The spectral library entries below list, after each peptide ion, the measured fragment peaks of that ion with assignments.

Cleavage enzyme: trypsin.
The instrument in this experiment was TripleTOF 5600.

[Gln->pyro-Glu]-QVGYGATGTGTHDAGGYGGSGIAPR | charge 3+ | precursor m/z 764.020
714.3905  100% <y8>
403.1938  60%
488.2094  56% <b5>
136.0752  51% <immonium Y>
1731.8101  50% <y19>
991.4953  39% <y11>
431.1938  29% <b4>
343.2096  28% <y3>
1177.5710  26% <y13>
559.2510  24% <b6>
1859.8674  24% <y21>
513.3105  21% <y5>
660.2993  21% <b7>
934.4796  19% <y10>
657.3605  18% <y7>
1062.5326  18% <y12>
816.3905  16%
815.8680  16% <y18(2+)>
272.1696  15% <y2>
758.3583  15% <precursor-NH3(3+)>
658.3390  14%
193.0955  13% <b2-H2O>
600.3387  13% <y6>
877.4540  13% <y9>
992.5223  12%
278.1201  10%
902.4197  10%
255.1446  9% <y2-NH3>
640.2759  8%
930.9294  8%
1299.5525  8% <b14>
344.2016  8%
787.8652  8%
992.4722  7%
931.4581  7%
221.0917  6% <int GY>
1413.5635  6%
415.2057  6%
1413.6438  6%
456.2998  6% <y4>
Est. probability: 99%

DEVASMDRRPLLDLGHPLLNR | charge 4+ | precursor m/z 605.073
612.3815  100% <y5>
2418.2681  53%
515.3271  44% <y4>
110.0712  44% <immonium H>
402.2444  37% <y3>
245.0779  28% <b2>
1806.9183  16%
306.6978  15% <y5(2+)>
750.3763  13%
217.0827  13% <a2>
183.1495  12%
211.1461  11%
749.8649  9% <b13(2+)>
385.2180  9% <y3-NH3>
1668.8409  9% <b15>
272.1336  8% <y2-NH3>
734.4312  6%
1778.8971  6%
595.3529  6% <y5-NH3>
324.2253  6% <int PLL>
255.1084  6%
175.1190  5% <y1>
1641.8417  5%
289.1638  5% <y2>
517.3407  4%
461.2848  4% <int HPLL>
344.1404  4% <b3>
903.4480  4% <b16(2+)>
750.9035  4%
368.1971  4%
557.6710  4%
890.4429  4%
919.5355  4% <y8>
376.2292  4%
308.1676  4%
212.1467  4%
1816.9384  3%
692.3438  3% <b12(2+)>
701.3706  3%
367.2093  3%
Est. probability: 99%

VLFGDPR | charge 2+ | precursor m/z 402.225
272.1697  100% <y2>
216.1228  51%
202.1050  25%
175.1169  24% <y1>
591.2937  22% <y5>
316.2112  20%
185.1621  16% <a2>
239.9347  15%
120.0771  11%
255.1452  11% <y2-NH3>
145.0475  9%
159.0634  8%
102.0899  6%
211.9435  6%
704.3765  6% <y6>
123.1188  5%
254.1614  5% <y2-H2O>
193.9416  5%
213.1591  4% <b2>
320.1234  4% <int FGD>
315.0263  4%
444.2179  3% <y4>
260.1522  3%
283.9736  3%
297.0400  2%
321.1404  1%
321.9911  1%
330.0180  1%
544.2206  1%
Est. probability: 98%